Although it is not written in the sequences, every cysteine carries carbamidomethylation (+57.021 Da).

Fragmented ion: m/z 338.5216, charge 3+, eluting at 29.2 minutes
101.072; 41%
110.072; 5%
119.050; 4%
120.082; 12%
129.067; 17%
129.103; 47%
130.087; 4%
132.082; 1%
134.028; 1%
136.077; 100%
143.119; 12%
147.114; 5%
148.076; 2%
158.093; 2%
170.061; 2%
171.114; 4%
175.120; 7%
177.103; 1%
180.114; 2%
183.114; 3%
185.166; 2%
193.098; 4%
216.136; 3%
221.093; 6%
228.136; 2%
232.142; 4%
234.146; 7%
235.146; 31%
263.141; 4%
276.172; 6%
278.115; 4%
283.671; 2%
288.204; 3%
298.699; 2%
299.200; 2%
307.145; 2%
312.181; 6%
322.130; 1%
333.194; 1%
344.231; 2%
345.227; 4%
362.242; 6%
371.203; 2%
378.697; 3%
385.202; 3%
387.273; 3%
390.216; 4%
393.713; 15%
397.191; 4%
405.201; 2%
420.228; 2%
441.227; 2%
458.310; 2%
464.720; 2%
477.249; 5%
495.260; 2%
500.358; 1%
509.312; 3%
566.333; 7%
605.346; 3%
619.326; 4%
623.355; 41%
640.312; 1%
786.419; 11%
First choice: GAVYGGFKSK [near certain, 99%]
Elemental formula: C47H72N12O13 | Calculated monoisotopic mass: 1012.5342 Da | Matched intensity: 83% | Protein match: All-trans-retinol dehydrogenase [NAD(+)] ADH1B (ADH1B, P00325) | Residues the ladder does not order: G1-A2
Fragment annotation:
101.072; 41% [a2]
110.072; 5% [none]
119.050; 4% [none]
120.082; 12% [imm F]
129.067; 17% [b2]
129.103; 47% [y1-H2O]
130.087; 4% [y1-NH3]
132.082; 1% [none]
134.028; 1% [none]
136.077; 100% [imm Y]
143.119; 12% [int AV-CO]
147.114; 5% [y1]
148.076; 2% [none]
158.093; 2% [none]
170.061; 2% [none]
171.114; 4% [int AV]
175.120; 7% [none]
177.103; 1% [none]
180.114; 2% [none]
183.114; 3% [none]
185.166; 2% [none]
193.098; 4% [int YG-CO]
216.136; 3% [y2-H2O]
221.093; 6% [int YG]
228.136; 2% [b3]
232.142; 4% [none]
234.146; 7% [y2]
235.146; 31% [int VY-CO]
263.141; 4% [int VY]
276.172; 6% [int FK]
278.115; 4% [int YGG]
283.671; 2% [y5++]
288.204; 3% [none]
298.699; 2% [none]
299.200; 2% [none]
307.145; 2% [none]
312.181; 6% [y6++]
322.130; 1% [none]
333.194; 1% [int GFK]
344.231; 2% [y3-H2O]
345.227; 4% [none]
362.242; 6% [y3]
371.203; 2% [none]
378.697; 3% [none]
385.202; 3% [y7-NH3++]
387.273; 3% [none]
390.216; 4% [int GGFK]
393.713; 15% [y7++]
397.191; 4% [none]
405.201; 2% [none]
420.228; 2% [int GFKS]
441.227; 2% [none]
458.310; 2% [none]
464.720; 2% [none]
477.249; 5% [none]
495.260; 2% [none]
500.358; 1% [none]
509.312; 3% [y4]
566.333; 7% [y5]
605.346; 3% [y6-H2O]
619.326; 4% [none]
623.355; 41% [y6]
640.312; 1% [none]
786.419; 11% [y7]

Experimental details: The origin of the sample is Homo sapiens. Peptides were produced with trypsin as the protease. Method used for fragmentation: HCD.